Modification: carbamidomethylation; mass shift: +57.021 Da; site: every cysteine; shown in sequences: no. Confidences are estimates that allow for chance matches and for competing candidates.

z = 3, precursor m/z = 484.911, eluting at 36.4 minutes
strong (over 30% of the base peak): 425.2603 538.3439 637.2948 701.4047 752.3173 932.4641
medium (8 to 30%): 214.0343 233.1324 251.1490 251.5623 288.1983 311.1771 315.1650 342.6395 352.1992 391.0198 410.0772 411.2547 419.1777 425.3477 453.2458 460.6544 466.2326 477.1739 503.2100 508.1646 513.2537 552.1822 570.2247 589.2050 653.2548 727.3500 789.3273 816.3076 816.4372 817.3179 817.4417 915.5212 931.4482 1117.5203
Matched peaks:
- int IH, 251.1490
- y2, 288.1983
- y3, 425.2603
- y7^2, 466.2326
- y4, 538.3439
- b6, 637.2948
- y5, 701.4047
- b7, 752.3173
- y6, 816.4372
- y9, 1117.5203
Potential peptides:
- VHVGEDDYIHLR 99%
PTMs: none | Elemental formula: C64H97N19O20 | Theoretical neutral mass: 1451.7157 Da | Stretches of unproven order: V1-V3, G4-E5, L11-R12

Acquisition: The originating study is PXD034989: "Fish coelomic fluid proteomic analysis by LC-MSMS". The protease here was trypsin. Mass spectrometer: timsTOF Pro.